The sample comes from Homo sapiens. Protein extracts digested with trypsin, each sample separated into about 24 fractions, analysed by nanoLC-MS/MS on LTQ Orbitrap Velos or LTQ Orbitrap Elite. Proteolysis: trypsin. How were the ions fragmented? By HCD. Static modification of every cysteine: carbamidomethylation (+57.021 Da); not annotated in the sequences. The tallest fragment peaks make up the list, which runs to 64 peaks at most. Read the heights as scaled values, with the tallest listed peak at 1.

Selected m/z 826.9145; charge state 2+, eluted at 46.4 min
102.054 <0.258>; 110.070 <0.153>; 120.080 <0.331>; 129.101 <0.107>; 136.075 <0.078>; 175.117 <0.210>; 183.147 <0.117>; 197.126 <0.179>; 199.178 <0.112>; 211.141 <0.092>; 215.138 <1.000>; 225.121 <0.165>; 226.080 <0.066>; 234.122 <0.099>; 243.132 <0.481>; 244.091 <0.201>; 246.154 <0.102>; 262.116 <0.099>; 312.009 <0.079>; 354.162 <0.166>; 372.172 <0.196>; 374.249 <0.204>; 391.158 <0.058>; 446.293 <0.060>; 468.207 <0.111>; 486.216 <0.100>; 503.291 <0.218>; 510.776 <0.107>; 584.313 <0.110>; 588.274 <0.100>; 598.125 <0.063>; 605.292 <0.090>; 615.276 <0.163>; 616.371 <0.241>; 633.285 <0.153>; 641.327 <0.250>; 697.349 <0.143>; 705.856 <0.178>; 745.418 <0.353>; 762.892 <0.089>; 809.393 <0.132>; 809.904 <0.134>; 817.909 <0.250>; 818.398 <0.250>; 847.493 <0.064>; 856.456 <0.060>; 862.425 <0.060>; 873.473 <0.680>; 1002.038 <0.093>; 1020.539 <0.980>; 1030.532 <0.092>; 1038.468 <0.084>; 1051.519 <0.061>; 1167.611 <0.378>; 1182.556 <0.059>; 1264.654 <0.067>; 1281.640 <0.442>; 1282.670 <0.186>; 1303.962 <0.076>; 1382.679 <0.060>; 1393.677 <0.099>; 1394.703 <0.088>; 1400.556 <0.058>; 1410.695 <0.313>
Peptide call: ELENFFQELEKAR
How sure: 99%
Elemental formula: C74H113N19O24
Calculated mass: 1651.8206 Da
Explained intensity: 77%
Protein: Calretinin (CALB2, P22676)
Protein's organism: Homo sapiens
Fragment annotation:
a1+: 102.054
Imm-F: 120.080
y1+: 175.117
a2+: 215.138
b2-H2O+: 225.121
EN-H2O internal: 226.080
NF-CO internal: 234.122
b2+: 243.132
EN internal: 244.091
y2+: 246.154
NF internal: 262.116
b3-H2O+: 354.162
b3+: 372.172
y3+: 374.249
ENF internal: 391.158
b4-H2O+: 468.207
b4+: 486.216
y4+: 503.291
y8++: 510.776
y9++: 584.313
a5+: 605.292
b5-H2O+: 615.276
y5+: 616.371
b5+: 633.285
y10++: 641.327
y11++: 705.856
y6+: 745.418
precursor-H2O++: 817.909
precursor-NH3++: 818.398
y7-NH3+: 856.456
y7+: 873.473
y8+: 1020.539
y9+: 1167.611
y10+: 1281.640
y11-NH3+: 1393.677
y11+: 1410.695